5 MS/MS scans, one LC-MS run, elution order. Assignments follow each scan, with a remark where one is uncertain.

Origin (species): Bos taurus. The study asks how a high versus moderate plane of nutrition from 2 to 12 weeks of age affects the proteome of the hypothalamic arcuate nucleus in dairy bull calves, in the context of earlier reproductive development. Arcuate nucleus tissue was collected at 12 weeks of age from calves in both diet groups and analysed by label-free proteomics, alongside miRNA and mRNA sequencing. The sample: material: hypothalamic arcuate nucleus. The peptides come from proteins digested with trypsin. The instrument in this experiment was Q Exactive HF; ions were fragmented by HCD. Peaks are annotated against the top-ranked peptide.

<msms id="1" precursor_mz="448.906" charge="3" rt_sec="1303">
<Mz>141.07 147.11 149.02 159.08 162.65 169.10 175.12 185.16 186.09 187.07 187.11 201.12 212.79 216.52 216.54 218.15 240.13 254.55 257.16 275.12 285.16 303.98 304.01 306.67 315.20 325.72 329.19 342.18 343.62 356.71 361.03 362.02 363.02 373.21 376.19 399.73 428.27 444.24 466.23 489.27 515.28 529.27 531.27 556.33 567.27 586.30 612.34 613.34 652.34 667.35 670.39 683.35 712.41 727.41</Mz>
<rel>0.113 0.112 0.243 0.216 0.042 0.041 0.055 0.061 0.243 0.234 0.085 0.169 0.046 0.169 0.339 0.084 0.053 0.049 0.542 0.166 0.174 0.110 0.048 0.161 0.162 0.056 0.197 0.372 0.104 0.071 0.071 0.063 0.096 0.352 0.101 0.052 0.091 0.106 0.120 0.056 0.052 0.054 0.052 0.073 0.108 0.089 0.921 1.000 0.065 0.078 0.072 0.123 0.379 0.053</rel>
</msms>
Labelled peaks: y1 +K at 147.11; y2 +A at 218.15; y3 +P at 315.20; y7 at 670.39; y8 +G at 727.41; b2 +HH at 275.12; y2-NH3 at 201.12
Peptide call: HHIETGGGQLPAK (prob. 80%)

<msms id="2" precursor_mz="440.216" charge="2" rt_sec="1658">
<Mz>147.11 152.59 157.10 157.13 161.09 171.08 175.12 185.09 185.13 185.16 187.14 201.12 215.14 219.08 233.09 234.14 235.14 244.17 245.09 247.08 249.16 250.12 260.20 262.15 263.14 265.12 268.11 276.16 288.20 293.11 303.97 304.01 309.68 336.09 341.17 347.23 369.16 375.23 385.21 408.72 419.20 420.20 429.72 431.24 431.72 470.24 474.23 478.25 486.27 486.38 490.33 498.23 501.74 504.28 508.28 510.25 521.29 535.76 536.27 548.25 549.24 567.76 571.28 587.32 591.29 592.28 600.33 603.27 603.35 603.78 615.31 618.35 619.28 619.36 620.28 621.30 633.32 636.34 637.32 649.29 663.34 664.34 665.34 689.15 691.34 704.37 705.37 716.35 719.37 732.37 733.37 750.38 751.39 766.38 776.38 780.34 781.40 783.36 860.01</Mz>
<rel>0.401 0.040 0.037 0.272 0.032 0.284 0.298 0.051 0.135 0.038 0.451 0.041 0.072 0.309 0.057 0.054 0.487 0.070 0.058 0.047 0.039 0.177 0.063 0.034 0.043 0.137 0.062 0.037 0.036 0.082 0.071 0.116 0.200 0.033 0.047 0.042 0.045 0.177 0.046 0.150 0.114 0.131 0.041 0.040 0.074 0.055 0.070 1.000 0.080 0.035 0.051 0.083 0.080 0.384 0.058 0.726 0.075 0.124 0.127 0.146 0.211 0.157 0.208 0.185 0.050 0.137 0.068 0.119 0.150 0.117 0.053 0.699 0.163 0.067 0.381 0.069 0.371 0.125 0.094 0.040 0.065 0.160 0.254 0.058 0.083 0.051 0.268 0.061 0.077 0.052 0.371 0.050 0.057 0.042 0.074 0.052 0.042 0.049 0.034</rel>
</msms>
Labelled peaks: y1 +R at 175.12; y4 +SPD at 474.23; y5 +I at 587.32; y6 +E at 716.35; b2 +YE at 293.11; a2 at 265.12
Peptide call: YEISPDR (prob. 50%) or YEDPSLR (prob. 5%)

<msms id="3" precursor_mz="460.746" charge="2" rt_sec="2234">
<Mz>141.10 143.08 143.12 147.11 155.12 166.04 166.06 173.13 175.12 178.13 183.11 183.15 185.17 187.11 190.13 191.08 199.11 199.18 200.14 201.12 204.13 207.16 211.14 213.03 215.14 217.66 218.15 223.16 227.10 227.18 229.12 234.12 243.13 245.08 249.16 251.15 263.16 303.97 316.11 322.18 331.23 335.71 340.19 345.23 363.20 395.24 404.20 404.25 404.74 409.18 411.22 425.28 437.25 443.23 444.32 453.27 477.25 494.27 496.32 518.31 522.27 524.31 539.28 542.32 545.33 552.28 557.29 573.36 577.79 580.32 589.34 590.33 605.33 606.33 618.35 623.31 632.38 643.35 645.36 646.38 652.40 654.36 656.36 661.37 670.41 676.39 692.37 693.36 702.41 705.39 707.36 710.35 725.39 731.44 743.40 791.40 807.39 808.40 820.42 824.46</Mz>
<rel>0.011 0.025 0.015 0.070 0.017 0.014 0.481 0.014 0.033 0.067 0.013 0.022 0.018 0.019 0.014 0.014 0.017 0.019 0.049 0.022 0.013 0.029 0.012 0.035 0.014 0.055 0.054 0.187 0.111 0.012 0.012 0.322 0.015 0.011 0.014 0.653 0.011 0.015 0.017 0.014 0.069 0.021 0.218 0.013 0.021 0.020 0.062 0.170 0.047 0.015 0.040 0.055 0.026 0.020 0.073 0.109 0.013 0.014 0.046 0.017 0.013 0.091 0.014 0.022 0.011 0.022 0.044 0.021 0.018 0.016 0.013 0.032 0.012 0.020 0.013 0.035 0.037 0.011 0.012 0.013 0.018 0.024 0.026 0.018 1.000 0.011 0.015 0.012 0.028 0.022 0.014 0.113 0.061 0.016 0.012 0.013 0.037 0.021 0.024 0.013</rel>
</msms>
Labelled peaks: y1 +R at 175.12; y3 +VY at 437.25; y4 +D at 552.28; y5 +A at 623.31; y6 +S at 710.35; y7 +P at 807.39; y7++ at 404.20; b2 +LP at 211.14; a2 at 183.15
Peptide call: LPSADVYR (prob. 70%)
Likely also present: KLDEAVAEAHLGK, charge 3, m/z 460.92; its peaks: y1 at 147.11; y2 at 204.13; y6 at 654.36; b6 at 656.36; y7 at 725.39; y8 at 824.46

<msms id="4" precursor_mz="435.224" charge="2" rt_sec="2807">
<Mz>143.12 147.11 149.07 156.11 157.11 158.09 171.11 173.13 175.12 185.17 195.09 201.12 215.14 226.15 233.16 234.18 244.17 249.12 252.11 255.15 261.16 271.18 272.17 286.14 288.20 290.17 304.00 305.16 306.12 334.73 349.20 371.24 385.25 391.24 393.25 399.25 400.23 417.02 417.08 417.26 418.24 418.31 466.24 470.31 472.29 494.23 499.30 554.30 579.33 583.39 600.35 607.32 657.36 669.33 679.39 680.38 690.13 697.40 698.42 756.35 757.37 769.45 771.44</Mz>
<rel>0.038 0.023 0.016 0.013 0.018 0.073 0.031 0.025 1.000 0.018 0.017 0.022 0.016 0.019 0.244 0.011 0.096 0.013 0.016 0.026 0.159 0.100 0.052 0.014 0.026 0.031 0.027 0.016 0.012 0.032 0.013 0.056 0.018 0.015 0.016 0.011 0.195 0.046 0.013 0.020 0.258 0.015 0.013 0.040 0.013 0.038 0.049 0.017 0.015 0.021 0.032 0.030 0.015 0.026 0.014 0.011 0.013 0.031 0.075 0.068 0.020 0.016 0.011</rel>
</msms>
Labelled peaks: no ion series assigned
Peptide call: no peptide assigned
Seems to contain ions of: VADIVVPR, charge 2, m/z 434.77; its peaks: b2 at 171.11; y1 at 175.12; y2 at 272.17; y3 at 371.24; y4 at 470.31; y5 at 583.39; y6 at 698.42; y7 at 769.45

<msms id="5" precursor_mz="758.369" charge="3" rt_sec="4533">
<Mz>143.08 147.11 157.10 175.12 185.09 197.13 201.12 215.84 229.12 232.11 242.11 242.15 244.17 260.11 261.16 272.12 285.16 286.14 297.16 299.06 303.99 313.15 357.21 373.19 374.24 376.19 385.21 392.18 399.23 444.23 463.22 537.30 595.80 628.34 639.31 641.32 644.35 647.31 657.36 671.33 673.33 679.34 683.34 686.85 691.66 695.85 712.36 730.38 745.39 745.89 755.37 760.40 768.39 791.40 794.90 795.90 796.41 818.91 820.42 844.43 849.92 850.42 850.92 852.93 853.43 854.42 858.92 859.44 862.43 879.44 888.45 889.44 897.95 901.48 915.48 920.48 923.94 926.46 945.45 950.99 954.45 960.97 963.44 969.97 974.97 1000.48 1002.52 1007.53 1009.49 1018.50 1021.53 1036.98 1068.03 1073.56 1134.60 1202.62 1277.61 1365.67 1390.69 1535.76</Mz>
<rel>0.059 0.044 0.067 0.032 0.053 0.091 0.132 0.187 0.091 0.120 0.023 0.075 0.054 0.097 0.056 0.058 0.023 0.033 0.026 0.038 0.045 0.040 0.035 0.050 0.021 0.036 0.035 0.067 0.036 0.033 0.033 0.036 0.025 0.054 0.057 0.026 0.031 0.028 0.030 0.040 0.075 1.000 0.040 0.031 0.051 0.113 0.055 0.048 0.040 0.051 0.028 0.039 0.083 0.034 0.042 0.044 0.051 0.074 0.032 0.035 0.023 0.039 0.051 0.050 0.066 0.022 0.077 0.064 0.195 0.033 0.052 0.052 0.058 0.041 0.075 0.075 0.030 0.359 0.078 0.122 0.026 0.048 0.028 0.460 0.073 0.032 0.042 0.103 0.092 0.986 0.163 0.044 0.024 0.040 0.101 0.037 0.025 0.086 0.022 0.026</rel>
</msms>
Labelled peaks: no ion series assigned
Peptide call: no confident match